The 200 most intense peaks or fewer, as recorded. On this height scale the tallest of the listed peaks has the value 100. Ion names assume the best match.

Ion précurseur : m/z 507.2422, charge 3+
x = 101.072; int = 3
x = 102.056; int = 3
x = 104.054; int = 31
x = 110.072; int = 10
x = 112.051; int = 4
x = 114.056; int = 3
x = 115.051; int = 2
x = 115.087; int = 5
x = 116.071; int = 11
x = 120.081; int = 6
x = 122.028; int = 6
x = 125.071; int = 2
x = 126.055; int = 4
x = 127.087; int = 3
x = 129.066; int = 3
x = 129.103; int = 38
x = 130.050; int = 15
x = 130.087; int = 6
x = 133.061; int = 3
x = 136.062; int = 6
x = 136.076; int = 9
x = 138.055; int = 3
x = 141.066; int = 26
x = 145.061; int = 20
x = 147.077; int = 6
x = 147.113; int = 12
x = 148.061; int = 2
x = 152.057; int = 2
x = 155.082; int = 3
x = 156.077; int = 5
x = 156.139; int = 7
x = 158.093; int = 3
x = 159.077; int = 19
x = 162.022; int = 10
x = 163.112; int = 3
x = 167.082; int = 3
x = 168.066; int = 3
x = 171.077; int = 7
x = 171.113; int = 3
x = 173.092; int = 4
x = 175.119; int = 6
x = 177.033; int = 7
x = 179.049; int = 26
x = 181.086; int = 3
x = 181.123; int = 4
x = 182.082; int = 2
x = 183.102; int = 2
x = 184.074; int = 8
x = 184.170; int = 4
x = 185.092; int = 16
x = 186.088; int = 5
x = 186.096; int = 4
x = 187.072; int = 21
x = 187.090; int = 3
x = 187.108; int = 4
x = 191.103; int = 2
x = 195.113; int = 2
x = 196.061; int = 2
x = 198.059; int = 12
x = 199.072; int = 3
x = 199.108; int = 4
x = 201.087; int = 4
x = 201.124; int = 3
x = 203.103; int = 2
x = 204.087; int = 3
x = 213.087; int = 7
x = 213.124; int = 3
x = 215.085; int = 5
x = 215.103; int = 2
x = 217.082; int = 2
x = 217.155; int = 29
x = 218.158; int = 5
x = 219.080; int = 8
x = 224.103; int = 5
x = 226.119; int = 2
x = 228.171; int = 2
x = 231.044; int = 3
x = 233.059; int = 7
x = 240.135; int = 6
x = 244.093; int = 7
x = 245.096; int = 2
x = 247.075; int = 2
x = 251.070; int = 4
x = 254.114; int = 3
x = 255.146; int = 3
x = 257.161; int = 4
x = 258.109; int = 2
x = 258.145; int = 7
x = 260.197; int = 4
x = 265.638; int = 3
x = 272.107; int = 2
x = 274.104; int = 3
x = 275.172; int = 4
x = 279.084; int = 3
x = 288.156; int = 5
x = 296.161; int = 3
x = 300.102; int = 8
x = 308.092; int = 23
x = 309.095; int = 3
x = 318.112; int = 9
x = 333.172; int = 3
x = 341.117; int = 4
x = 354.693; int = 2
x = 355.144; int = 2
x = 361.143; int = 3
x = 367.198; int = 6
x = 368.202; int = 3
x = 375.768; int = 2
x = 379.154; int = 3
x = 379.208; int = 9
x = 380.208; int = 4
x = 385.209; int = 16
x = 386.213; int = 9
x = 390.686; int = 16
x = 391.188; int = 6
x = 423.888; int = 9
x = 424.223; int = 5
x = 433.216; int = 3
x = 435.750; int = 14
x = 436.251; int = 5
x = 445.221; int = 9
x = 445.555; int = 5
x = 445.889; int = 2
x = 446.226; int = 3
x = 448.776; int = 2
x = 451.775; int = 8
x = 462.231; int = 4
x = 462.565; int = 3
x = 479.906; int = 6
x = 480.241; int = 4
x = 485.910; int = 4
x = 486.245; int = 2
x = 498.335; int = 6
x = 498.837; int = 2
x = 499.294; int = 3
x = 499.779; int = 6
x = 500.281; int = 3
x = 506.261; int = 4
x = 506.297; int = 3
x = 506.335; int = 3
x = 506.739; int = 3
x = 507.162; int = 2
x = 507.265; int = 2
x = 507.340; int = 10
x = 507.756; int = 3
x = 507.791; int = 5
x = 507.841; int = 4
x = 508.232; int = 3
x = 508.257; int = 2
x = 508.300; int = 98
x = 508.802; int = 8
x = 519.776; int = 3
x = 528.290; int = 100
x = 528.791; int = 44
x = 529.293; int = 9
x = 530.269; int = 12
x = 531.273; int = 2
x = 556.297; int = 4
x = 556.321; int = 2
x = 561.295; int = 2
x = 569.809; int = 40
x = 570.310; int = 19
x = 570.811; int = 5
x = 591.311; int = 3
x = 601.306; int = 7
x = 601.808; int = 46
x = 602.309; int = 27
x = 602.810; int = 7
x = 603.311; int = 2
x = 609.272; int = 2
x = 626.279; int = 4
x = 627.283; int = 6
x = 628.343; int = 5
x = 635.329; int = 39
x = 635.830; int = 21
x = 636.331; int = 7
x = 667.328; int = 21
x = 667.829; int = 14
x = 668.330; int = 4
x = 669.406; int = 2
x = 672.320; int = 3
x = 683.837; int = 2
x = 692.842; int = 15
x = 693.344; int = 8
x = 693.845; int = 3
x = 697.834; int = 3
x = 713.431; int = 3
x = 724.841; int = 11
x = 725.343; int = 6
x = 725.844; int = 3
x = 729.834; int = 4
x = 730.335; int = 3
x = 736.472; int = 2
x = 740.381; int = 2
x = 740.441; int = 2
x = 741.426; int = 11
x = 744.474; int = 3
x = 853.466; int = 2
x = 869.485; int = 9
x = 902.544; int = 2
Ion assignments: y1 175.119, y4 433.216, y5 530.269, y5++ 265.638, y6 601.306, y7++ 379.208, y8++ 435.750, y9++ 499.779, y10++ 528.290, y11++ 601.808, y12++ 667.328, y12+++ 445.221, y13++ 724.841, b2 187.072, b3 318.112, y1-NH3 158.093, y7-NH3 740.381, y8-NH3 853.466, y10-NH3++ 519.776, y11-CH4SO++ 569.809, y12-CH4SO++ 635.329, y13-CH4SO++ 692.842, b3-H2O 300.102, a2 159.077, p-CH4SO+++ 485.910, Imm-Q 101.072, Imm-M 104.054, y8++ 13C 436.251, y12+++ 13C 445.555, y12+++ 13C2 445.889, y12+++ 13C3 446.226, p-CH4SO+++ 13C 486.245, y9++ 13C 500.281, y10++ 13C 528.791, y10++ 13C2 529.293, y5 13C 531.273, y11-CH4SO++ 13C 570.310, y11-CH4SO++ 13C2 570.811, y11++ 13C 602.309, y11++ 13C2 602.810, y11++ 13C3 603.311, y12-CH4SO++ 13C 635.830, y12-CH4SO++ 13C2 636.331, y12++ 13C 667.829, y12++ 13C2 668.330, y13-CH4SO++ 13C 693.344, y13-CH4SO++ 13C2 693.845, y13++ 13C 725.343, y13++ 13C2 725.844
First choice: ADMM(+15.99)GQLRAPSNGR
Conf.: 0.99
PTMs: oxidation on M4
Calculated monoisotopic mass: 1518.7031 Da
Error: +1.1 ppm
Cleavages seen: 11 of 13
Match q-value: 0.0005
Protein match: Tetratricopeptide repeat protein 36 (Ttc36, Q8VBW8)
Protein positions: 173-186
Organism: Mus musculus
Neutral mass: 1518.705 Da

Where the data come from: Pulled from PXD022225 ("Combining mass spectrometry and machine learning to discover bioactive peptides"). The sample was taken from Mus musculus. Sample conditions: material: liver; strain: C57BL/KS; genotype: Lepr db/+; health: lean control; time: age 15 weeks. No protease digestion was performed before the peptides were measured. Frag. method: HCD.